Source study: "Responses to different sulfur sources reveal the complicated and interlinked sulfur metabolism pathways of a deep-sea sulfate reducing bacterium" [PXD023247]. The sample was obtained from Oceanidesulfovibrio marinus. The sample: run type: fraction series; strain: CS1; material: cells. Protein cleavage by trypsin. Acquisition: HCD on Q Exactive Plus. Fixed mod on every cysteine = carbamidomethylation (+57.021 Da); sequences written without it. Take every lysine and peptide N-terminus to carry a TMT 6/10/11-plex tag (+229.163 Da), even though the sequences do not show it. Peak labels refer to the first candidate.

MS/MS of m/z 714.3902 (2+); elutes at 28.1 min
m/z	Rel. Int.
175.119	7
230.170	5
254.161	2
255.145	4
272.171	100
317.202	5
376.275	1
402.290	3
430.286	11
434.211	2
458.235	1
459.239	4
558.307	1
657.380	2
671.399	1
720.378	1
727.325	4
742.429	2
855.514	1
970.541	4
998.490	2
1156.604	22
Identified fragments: 175.119 y1 +R, 272.171 y2 +P, 458.235 y4 +AD, 998.490 y10, 317.202 b1 +S, 430.286 b2 +L, 742.429 b6, 855.514 b7 +L, 970.541 b8 +D, 1156.604 b10 +AD, 254.161 y2-H2O, 255.145 y2-NH3, 402.290 a2, 230.170 intact tag
Proposed peptide: SLPGSALDADPR - 99%
Chemical formula: C58[13C]4H103N16[15N]O21 | Monoisotopic mass: 1426.7619 Da | Explained intensity: 91% | Measured neutral mass: 1426.766 Da | Order not shown by the fragments: P3-A6, A9-D10